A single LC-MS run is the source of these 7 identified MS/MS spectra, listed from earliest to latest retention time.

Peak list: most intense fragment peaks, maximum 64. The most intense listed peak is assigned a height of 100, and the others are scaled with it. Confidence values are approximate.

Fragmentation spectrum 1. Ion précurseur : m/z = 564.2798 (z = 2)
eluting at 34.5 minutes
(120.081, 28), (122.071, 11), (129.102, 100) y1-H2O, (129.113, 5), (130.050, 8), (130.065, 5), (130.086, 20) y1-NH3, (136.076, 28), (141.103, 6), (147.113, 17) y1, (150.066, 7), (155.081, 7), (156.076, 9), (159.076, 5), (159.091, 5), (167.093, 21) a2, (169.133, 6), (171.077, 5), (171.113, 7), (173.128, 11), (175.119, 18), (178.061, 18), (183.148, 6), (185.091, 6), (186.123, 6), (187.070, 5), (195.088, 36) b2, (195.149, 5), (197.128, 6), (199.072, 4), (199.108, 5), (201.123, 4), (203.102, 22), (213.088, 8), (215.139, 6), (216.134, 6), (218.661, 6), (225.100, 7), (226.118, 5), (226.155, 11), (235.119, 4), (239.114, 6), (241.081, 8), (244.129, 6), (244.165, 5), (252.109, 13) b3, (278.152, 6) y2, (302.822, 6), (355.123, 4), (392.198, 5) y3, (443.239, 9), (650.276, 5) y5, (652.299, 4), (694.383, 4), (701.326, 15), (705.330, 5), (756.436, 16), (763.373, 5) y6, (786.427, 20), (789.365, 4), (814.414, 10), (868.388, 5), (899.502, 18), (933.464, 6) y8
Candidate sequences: {"GHGLIEENMK": "99%"}
Elemental formula: C47H78N14O16S | Mass error: +0.8 ppm | Intensity explained: 34% | Bonds covered: 7 of 9 | Observed mass: 1126.545 Da

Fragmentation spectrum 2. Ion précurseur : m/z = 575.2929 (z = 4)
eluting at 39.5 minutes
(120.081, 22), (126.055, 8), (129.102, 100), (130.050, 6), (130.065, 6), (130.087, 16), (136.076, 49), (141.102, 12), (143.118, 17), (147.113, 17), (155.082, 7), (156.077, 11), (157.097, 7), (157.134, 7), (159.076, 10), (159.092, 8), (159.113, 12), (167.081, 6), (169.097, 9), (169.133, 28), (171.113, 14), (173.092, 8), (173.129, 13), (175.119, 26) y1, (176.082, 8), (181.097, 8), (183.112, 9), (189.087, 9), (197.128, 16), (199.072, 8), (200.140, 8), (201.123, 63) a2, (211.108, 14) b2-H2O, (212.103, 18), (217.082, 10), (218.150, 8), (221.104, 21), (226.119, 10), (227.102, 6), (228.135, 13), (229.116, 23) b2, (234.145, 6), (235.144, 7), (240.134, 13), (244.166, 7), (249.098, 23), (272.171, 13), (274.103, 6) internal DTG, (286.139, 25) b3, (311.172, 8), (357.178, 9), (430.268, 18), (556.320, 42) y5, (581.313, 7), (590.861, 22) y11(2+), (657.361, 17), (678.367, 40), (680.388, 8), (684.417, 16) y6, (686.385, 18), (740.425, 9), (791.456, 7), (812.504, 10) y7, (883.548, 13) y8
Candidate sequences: {"DLGLDTGDESDPTVAKKPGVQR": "90%"}
Elemental formula: C96H160N28O37 | Mass error: -3.2 ppm | Intensity explained: 26% | Bonds covered: 8 of 21 | Observed mass: 2297.142 Da

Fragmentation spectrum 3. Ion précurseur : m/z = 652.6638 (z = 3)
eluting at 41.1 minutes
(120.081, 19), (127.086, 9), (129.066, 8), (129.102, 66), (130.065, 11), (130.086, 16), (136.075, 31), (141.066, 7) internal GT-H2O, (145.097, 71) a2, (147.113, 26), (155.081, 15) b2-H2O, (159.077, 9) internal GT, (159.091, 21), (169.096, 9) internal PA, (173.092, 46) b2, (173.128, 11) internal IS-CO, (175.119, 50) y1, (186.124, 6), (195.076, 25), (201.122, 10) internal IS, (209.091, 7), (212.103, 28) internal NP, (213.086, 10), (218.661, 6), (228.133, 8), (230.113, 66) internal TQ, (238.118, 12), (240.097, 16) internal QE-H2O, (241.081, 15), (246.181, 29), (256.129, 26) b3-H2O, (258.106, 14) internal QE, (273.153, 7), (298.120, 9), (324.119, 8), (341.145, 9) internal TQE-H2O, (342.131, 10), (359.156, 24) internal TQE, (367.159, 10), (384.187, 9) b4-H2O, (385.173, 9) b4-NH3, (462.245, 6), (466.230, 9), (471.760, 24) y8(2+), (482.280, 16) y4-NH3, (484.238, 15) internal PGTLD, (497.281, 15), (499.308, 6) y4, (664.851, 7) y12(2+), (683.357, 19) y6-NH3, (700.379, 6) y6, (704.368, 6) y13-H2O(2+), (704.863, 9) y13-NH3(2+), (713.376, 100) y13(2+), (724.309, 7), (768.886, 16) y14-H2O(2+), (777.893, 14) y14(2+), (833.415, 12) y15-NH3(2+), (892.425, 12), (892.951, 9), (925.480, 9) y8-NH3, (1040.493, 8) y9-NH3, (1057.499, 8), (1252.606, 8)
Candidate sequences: {"TATQEPGTLDEISNPARR": "90%"}
Elemental formula: C80H134N26O31 | Mass error: -0.6 ppm | Intensity explained: 61% | Bonds covered: 8 of 17 | Observed mass: 1954.970 Da

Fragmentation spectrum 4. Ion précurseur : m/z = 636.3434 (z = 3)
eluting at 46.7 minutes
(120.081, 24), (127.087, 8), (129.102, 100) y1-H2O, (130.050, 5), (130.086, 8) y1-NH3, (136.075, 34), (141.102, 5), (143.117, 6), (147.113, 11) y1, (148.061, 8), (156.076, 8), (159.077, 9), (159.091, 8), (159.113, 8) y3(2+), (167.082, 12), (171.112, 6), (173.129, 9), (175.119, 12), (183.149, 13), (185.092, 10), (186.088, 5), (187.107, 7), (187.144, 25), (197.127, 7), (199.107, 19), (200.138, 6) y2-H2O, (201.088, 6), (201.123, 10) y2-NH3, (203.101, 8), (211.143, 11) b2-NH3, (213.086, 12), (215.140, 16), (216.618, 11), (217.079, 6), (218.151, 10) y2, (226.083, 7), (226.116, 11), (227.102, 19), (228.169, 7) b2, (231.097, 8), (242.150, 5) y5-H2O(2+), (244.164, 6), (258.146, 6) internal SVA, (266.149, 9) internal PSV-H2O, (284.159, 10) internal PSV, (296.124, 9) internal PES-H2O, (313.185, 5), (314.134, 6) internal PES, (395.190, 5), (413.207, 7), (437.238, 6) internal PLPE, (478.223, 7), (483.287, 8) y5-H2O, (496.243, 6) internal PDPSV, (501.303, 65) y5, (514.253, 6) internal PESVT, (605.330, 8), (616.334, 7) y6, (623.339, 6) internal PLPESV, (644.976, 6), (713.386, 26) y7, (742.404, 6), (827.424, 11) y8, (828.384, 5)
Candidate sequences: {"KVPLPESVTENPDPSVAK": "90%"}
Elemental formula: C84H139N21O29 | Mass error: +1.9 ppm | Intensity explained: 47% | Bonds covered: 8 of 17 | Observed mass: 1906.008 Da

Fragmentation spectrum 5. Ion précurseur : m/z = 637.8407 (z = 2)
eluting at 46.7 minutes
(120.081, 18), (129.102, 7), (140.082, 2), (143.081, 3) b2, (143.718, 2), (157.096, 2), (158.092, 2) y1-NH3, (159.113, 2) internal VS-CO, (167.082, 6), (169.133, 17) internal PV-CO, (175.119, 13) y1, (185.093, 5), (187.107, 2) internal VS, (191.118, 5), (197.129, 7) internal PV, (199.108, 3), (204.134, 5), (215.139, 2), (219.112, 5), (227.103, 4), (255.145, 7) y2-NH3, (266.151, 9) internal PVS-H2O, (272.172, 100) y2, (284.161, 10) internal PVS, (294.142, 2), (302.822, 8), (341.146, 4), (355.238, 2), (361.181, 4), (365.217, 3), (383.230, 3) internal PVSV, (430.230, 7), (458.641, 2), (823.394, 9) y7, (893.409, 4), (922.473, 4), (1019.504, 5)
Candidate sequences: {"AAIPVSVSYDPR": "99%"}
Elemental formula: C57H91N15O18 | Mass error: +0.2 ppm | Intensity explained: 63% | Bonds covered: 4 of 11 | Observed mass: 1273.667 Da

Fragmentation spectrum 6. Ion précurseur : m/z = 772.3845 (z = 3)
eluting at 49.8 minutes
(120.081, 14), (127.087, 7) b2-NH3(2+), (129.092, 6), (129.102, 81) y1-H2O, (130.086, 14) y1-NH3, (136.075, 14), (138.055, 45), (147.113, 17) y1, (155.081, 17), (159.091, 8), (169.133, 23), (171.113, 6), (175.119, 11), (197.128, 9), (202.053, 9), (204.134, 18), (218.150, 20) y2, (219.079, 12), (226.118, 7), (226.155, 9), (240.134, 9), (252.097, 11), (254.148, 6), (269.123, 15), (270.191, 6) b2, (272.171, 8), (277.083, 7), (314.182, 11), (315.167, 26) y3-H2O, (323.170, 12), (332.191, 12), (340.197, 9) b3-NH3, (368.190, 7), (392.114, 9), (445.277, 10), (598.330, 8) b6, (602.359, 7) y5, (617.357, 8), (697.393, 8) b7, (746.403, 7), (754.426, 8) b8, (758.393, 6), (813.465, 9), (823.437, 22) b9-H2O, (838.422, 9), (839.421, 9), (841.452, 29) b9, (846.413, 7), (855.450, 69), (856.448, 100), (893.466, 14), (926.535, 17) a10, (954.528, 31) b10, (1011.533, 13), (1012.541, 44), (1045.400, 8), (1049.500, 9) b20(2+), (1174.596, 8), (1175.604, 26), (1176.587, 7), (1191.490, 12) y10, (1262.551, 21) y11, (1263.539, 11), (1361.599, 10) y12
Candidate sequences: {"LRSPSGVGSIVADDDEDRLDAK": "99%"}
Elemental formula: C95H159N29O38 | Mass error: -3.6 ppm | Intensity explained: 35% | Bonds covered: 11 of 21 | Observed mass: 2314.132 Da

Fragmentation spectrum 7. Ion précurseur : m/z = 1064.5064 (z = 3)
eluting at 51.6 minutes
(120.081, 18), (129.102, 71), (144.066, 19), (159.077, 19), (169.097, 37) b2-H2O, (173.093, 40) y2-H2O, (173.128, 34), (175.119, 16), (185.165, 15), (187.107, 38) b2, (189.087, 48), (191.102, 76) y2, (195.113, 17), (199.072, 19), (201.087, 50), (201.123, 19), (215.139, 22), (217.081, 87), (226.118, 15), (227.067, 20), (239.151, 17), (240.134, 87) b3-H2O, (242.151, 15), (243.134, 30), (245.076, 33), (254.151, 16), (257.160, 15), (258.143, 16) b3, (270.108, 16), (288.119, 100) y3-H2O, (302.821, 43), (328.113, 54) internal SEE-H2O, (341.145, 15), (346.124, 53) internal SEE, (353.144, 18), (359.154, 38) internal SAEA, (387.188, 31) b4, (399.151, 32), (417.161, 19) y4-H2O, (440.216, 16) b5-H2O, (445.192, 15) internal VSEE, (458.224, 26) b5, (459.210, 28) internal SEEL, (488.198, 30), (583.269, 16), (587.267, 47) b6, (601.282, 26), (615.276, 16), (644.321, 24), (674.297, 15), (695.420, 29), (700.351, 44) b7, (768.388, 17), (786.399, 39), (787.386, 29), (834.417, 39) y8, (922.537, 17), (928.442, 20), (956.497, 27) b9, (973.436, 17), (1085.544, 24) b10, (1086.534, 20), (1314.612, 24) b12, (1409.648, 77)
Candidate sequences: {"VSAEAELKQENDATADVSEELQKASIEDTA": "90%"}
Elemental formula: C131H215N35O57 | Mass error: -0.9 ppm | Intensity explained: 44% | Bonds covered: 11 of 29 | Observed mass: 3190.497 Da

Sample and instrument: Trypsin shaving of the conidial surface of four Aspergillus species (A. fumigatus, A. fischeri, A. oerlinghausenensis, A. lentulus) in resting and swollen (4 h germinated) conidia. The aim is to find surface proteins unique to A. fumigatus. Three biological replicates per species. The sample: material: conidial surface peptides (trypsin shaving); medium: potato dextrose agar. Enzymatic digestion was performed using trypsin. The mass spectrometer used for acquisition was Q Exactive HF.